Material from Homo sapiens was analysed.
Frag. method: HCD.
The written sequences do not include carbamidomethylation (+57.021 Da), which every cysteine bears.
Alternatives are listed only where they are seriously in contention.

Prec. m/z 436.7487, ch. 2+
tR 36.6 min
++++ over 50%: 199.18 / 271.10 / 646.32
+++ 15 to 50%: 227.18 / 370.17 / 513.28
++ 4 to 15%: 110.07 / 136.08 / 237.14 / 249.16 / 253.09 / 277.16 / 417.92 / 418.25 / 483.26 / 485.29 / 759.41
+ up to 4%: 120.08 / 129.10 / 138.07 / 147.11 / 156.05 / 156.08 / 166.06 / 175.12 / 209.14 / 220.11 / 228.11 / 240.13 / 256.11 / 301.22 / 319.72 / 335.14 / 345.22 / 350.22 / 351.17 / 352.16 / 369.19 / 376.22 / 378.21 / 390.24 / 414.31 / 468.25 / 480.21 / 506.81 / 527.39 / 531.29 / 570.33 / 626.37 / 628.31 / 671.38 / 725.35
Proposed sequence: IIYIVHD
Match probability: 99%
Alternatives: none found
Modified residues: none | Chemical formula: C42H65N9O11 | Theoretical neutral mass: 871.4804 Da | Error: +2.9 ppm | Intensity explained: 86% | Protein match: Proteasome subunit alpha type-3 (PSMA3, P25788) | Position in protein: 197-203 | Organism: Homo sapiens | Neutral mass: 871.483 Da
Fragment assignments: {"imm(H)": 110.07, "imm(Y)": 136.08, "a2": 199.18, "internal-VH-CO": 209.14, "b2": 227.18, "internal-VH": 237.14, "internal-IY-CO": 249.16, "y2-H2O": 253.09, "y2": 271.10, "internal-IY": 277.16, "internal-IVH": 350.22, "y3-H2O": 352.16, "y3": 370.17, "internal-YIV": 376.22, "b3": 390.24, "y4": 483.26, "internal-YIVH": 513.28, "y5-H2O": 628.31, "y5": 646.32, "y6": 759.41}